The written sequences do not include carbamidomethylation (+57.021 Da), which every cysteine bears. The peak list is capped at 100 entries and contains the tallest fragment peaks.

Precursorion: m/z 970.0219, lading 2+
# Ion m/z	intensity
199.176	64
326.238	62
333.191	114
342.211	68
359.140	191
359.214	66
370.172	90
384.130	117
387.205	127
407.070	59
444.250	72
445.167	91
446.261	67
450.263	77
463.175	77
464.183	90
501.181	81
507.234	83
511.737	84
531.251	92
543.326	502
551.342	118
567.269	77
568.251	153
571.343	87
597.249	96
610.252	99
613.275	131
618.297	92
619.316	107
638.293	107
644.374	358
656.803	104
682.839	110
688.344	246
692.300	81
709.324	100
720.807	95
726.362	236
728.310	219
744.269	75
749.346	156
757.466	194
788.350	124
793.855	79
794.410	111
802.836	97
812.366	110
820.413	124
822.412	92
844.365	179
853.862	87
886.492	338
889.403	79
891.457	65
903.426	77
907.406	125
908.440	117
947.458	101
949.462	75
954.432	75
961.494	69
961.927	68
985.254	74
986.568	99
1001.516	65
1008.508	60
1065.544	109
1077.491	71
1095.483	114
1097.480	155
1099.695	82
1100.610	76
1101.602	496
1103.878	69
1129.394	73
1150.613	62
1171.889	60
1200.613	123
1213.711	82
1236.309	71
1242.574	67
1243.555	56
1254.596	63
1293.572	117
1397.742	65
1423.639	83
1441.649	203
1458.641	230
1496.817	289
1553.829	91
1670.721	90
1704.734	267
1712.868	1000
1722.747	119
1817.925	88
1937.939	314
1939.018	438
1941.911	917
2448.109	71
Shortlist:
- LICGPNAIDVEITPIWK, probability 99%
Modified residues: only the fixed ones | Mass error: +0.4 ppm | Share of listed intensity explained: 24% | Bonds covered: 9 of 16 | Protein's organism: Mus musculus | Residues whose order the peaks leave open: G4-A7, D9-V10, P14-I15, W16-K17
Peak labels: {"y2": 333.191, "y4": 543.326, "y5": 644.374, "y6": 757.466, "y7": 886.492, "y9": 1100.610, "y15": 1712.868, "b3": 387.205, "b7": 726.362, "b6-NH3": 638.293, "b7-NH3": 709.324, "b8-NH3": 822.412, "a3": 359.214, "prec-NH3++": 961.494}

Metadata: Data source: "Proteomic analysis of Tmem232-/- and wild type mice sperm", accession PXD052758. The sample analysed here came from Mus musculus. Sample conditions: material: sperm from caudal epididymis; time: 8 weeks old; multiplexed genotypes: Tmem232 knockout and wild type. Proteins were subjected to digestion with trypsin. Instrument | timsTOF Pro. Fragment peaks have been charge-reduced to 1+ wherever their charge could be determined.